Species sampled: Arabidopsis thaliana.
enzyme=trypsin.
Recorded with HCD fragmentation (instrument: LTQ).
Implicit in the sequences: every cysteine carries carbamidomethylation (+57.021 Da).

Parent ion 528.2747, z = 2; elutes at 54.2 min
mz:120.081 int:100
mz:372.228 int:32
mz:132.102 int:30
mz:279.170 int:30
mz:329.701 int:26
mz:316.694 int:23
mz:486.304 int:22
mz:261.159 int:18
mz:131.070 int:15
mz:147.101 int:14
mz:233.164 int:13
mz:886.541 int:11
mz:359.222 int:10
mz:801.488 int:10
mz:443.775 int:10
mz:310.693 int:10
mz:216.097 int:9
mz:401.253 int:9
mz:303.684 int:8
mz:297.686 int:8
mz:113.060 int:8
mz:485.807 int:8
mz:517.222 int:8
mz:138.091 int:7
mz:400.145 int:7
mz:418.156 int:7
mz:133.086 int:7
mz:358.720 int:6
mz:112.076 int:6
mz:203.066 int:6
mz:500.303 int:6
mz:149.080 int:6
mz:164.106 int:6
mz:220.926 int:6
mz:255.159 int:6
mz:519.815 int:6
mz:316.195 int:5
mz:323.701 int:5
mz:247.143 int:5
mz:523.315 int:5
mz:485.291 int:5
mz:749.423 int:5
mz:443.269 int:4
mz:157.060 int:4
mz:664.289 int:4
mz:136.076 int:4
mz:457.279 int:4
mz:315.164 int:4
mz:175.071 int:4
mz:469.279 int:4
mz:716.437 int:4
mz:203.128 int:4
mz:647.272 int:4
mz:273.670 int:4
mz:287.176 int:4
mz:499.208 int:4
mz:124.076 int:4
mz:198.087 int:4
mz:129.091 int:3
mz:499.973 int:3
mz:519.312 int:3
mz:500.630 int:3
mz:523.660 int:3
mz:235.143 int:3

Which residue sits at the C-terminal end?
Leucine or isoleucine, i.e. L/I.

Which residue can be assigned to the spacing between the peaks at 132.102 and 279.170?
Gap: 147.068 | Match: phenylalanine (F) | Residue mass: 147.068

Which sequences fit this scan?
SDSQVFLFL - very high

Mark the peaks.
120.081 imm F, 132.102 y_1+, 279.170 y_2+, 261.159 y_2-H2O+, 517.222 b_5+, 400.145 b_4-H2O+, 418.156 b_4+, 203.066 b_2+, 749.423 y_6-NH3+, 664.289 b_6+, 315.164 int. SQV, 175.071 a_2+

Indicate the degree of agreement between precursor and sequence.
A theoretical m/z of 528.2740 puts the error at +1.3 ppm.

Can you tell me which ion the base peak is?
It is imm F at m/z 120.081: the immonium ion of phenylalanine.

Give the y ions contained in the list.
y1 and y2.